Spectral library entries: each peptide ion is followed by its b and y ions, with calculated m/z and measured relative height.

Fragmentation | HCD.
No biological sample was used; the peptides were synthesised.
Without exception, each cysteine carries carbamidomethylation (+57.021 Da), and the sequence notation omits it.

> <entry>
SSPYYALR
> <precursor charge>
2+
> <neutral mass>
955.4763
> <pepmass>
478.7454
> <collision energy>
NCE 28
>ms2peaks
175.0713, 8 <b2>
175.1190, 2 <y1>
288.2030, 1 <y2>
359.2401, 5 <y3>
391.7134, 100 <y6++>
435.2294, 2 <y7++>
522.3035, 28 <y4>
685.3668, 20 <y5>
782.4196, 29 <y6>
$$$$

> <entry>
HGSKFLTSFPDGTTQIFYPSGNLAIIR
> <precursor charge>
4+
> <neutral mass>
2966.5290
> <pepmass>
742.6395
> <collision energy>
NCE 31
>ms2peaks
175.1190, 5 <y1>
195.0876, 2 <b2>
288.2030, 2 <y2>
401.2871, 3 <y3>
470.7823, 34 <y9++>
472.3242, 5 <y4>
492.9088, 2 <b14+++>
503.2613, 2 <b9++>
552.3140, 9 <y10++>
585.4083, 2 <y5>
609.3011, 3 <b11++>
637.8118, 4 <b12++>
670.3671, 3 <b6>
688.3357, 10 <b13++>
699.4512, 2 <y6>
738.8595, 6 <b14++>
756.4727, 9 <y7>
771.4148, 2 <b7>
802.8888, 28 <b15++>
843.5047, 15 <y8>
858.4468, 2 <b8>
859.4308, 17 <b16++>
932.9650, 4 <b17++>
940.5574, 100 <y9>
1005.5153, 7 <b9>
1014.4967, 1 <b18++>
1103.6207, 17 <y10>
1250.6892, 7 <y11>
$$$$

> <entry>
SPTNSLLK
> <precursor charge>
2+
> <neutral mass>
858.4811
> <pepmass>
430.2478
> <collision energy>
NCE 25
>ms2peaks
147.1128, 12 <y1>
185.0921, 21 <b2>
260.1969, 5 <y2>
286.1397, 2 <b3>
338.2054, 3 <y6++>
373.2809, 2 <y3>
386.7318, 100 <y7++>
400.1827, 1 <b4>
460.3130, 5 <y4>
574.3559, 11 <y5>
600.2988, 2 <b6>
675.4036, 40 <y6>
713.3828, 1 <b7>
772.4564, 5 <y7>
$$$$